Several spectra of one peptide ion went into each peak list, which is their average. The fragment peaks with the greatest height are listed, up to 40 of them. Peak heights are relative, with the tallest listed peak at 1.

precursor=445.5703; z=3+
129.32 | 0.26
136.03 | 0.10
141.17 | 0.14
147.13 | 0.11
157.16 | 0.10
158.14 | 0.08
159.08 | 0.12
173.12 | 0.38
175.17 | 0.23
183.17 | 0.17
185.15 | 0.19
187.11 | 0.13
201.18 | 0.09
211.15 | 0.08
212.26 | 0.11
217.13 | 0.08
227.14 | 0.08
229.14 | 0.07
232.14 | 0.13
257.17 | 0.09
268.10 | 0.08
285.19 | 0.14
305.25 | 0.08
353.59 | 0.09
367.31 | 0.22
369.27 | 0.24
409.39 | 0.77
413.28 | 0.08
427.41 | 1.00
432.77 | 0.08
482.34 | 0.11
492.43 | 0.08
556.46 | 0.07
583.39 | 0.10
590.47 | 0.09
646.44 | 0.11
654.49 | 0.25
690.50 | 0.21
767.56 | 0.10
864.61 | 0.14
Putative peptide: GEFHPLATLHGR
Confidence in the match: 0.99
Elemental formula: C60H91N19O16; Calculated monoisotopic mass: 1333.6891 Da; Backbone bonds with an ion: 9 of 11; Residues the ladder does not order: G1-E2, F3-H4
Peak assignments:
- 157.16: y(1)-H2O
- 159.08: a(2)
- 175.17: y(1)
- 185.15: y(3)++
- 187.11: b(2)
- 232.14: y(2)
- 369.27: y(3)
- 427.41: b(8)++
- 432.77: y(8)++
- 482.34: y(4)
- 492.43: y(9)-H2O++
- 583.39: y(5)
- 654.49: y(6)
- 767.56: y(7)
- 864.61: y(8)

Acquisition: Sample origin: Zea mays. Peptide fragmentation: HCD. MS2 resolution: low (0.5 m/z tolerance).